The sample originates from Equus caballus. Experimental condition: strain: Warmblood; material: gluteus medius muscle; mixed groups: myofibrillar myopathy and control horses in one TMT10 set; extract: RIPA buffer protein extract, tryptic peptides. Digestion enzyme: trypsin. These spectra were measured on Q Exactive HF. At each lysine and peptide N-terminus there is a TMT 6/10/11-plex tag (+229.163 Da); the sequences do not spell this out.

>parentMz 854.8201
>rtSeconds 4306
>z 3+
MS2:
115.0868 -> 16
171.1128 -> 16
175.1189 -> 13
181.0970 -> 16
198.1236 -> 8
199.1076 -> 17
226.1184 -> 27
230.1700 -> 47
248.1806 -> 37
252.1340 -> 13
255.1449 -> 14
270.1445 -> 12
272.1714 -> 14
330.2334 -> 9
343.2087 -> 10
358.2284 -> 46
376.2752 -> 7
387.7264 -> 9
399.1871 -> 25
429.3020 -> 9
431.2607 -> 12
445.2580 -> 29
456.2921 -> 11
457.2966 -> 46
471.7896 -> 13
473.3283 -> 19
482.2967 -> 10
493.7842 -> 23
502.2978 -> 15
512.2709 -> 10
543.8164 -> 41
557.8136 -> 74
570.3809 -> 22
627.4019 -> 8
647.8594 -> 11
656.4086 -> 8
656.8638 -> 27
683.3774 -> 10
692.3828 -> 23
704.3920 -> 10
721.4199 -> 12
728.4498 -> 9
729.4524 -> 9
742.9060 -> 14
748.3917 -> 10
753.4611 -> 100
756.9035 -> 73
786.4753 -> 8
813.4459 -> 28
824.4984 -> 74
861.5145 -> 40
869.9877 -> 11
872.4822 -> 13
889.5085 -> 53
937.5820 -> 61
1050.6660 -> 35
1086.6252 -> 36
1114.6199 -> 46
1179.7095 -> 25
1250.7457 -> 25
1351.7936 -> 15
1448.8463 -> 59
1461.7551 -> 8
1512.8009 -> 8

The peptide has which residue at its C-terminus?
Arginine, written R.

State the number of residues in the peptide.
The peptide is 22 residues long.

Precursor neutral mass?
M = (m/z − 1.00728) × 3 = 2561.438 Da.

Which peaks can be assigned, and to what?
753.4611 y7; 557.8136 b8^2; 824.4984 y8; 756.9035 b12^2; 937.5820 y9; 1448.8463 y14; 889.5085 b6; 230.1700 whole tag; 1114.6199 b8; 861.5145 a6; 1086.6252 a8; 1050.6660 y10; 445.2580 b6^2; 813.4459 b13^2; 656.8638 b10^2; 226.1184 internal-PQ; 1179.7095 y11; 1250.7457 y12; 399.1871 internal-PTAE; 692.3828 b11^2; 493.7842 b7^2; 199.1076 internal-TP; 171.1128 internal-TP-CO; 181.0970 internal-TP-H2O; 1351.7936 y13; 255.1449 y2-NH3; 272.1714 y2; 872.4822 b6-NH3; 252.1340 internal-TPA-H2O; 175.1189 y1; 270.1445 internal-TPA; 721.4199 b4; 647.8594 b10-H2O^2; 456.2921 y4; 869.9877 b14^2; 343.2087 y3; 482.2967 internal-PTVLA; 704.3920 b4-NH3; 748.3917 b12-NH3^2; 683.3774 b11-H2O^2; 512.2709 internal-PTAEL; 656.4086 y6; 198.1236 internal-PQ-CO; 1512.8009 b12

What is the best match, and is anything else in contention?
  RFSTPAPQPTAELLAPTVLAPR: high, 99%

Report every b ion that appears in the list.
b4, b6, b7, b8, b10, b11, b12, b13 and b14.

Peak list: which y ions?
y1, y2, y3, y4, y6, y7, y8, y9, y10, y11, y12, y13 and y14.

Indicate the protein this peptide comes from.
Synaptopodin 2-like protein (SYNPO2L, F7DZH1), residues 943 to 964.